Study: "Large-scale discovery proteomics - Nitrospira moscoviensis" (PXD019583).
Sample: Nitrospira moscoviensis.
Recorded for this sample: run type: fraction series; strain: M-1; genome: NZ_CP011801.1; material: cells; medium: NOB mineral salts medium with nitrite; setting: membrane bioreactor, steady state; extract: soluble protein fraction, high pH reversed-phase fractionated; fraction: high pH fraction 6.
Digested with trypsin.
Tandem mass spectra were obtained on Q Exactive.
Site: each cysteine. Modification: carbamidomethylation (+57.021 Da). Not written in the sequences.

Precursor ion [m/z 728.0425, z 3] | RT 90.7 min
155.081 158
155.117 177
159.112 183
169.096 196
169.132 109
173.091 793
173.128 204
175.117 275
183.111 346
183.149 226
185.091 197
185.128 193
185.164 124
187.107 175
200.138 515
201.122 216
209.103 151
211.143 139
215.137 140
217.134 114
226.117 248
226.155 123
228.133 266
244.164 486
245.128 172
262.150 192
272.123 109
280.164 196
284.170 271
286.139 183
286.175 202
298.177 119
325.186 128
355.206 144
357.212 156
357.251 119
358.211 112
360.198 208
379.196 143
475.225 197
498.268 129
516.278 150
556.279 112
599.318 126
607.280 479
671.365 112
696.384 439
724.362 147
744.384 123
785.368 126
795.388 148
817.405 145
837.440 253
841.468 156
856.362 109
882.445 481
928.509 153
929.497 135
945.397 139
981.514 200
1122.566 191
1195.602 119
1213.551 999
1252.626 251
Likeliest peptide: TAEPSIFAIGDVVGEPMLAHK (prob. 90%)
Molecular formula: C98H156N24O30S
Theoretical neutral mass: 2181.1140 Da
Mass error: -3.8 ppm
Intensity explained: 27%
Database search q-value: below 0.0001
Protein: Dihydrolipoyl dehydrogenase (lpd, A0A0K2GHL2)
Location: 303-323
Measured neutral mass: 2181.106 Da
Stretches of unproven order: T1-A2, E3-A8, D11-V12, G14-E15, P16-L18, H20-K21
Matched peaks:
155.081 158 b2-H2O
155.117 177 ?
159.112 183 ?
169.096 196 ?
169.132 109 ?
173.091 793 b2
173.128 204 ?
175.117 275 ?
183.111 346 ?
183.149 226 ?
185.091 197 ?
185.128 193 ?
185.164 124 ?
187.107 175 ?
200.138 515 ?
201.122 216 ?
209.103 151 ?
211.143 139 ?
215.137 140 ?
217.134 114 ?
226.117 248 ?
226.155 123 ?
228.133 266 ?
244.164 486 ?
245.128 172 ?
262.150 192 ?
272.123 109 internal GDV
280.164 196 internal PSI-H2O
284.170 271 y2
286.139 183 internal IGD
286.175 202 ?
298.177 119 internal PSI
325.186 128 ?
355.206 144 y3
357.212 156 ?
357.251 119 ?
358.211 112 ?
360.198 208 ?
379.196 143 ?
475.225 197 ?
498.268 129 ?
516.278 150 internal PSIFA
556.279 112 ?
599.318 126 ?
607.280 479 ?
671.365 112 ?
696.384 439 y6
724.362 147 ?
744.384 123 ?
785.368 126 ?
795.388 148 ?
817.405 145 b8
837.440 253 ?
841.468 156 ?
856.362 109 ?
882.445 481 y8
928.509 153 ?
929.497 135 ?
945.397 139 ?
981.514 200 y9
1122.566 191 ?
1195.602 119 y11
1213.551 999 ?
1252.626 251 y12